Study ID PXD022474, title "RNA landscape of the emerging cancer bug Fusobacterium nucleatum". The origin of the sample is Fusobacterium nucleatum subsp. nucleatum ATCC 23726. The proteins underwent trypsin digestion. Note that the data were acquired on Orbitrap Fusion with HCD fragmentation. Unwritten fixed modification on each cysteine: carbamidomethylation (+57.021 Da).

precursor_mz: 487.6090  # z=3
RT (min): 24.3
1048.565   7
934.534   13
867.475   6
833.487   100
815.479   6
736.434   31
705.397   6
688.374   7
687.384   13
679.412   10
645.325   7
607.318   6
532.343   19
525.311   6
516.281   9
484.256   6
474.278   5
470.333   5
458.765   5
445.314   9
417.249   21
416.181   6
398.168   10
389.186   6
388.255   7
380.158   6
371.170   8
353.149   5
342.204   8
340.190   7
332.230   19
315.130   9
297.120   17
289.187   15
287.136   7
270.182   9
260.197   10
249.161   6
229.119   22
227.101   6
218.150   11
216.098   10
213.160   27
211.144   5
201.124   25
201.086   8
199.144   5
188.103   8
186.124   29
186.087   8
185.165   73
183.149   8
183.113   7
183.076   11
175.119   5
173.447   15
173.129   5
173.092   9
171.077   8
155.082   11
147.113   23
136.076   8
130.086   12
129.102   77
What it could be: {"IVEANTPGFSIGKK": "very strong, 99%"}
Modified residues: none | Precursor mass error: +1.2 ppm | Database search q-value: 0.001 | Neutral mass: 1459.805 Da | Termini: one end was not made by the enzyme
What each peak is:
833.487  y8
129.102  y1-H2O
185.165  a2
736.434  y7
186.124  internal-GK
213.160  b2
201.124  internal-SI
147.113  y1
229.119  internal-VE
417.249  y8(2+)
332.230  y3
532.343  y5
297.120  internal-EAN-H2O
934.534  y9
130.086  y1-NH3
183.076  internal-EA-H2O
155.082  internal-PG
216.098  internal-NT
679.412  y6
445.314  y4
173.092  internal-EA-CO
315.130  internal-EAN
516.281  y10-NH3(2+)
188.103  internal-NT-CO
201.086  internal-EA
342.204  b3
186.087  internal-AN
287.136  internal-ANT
183.113  internal-SI-H2O
1048.565  y10
815.479  y8-H2O
173.129  internal-SI-CO
458.765  y9-H2O(2+)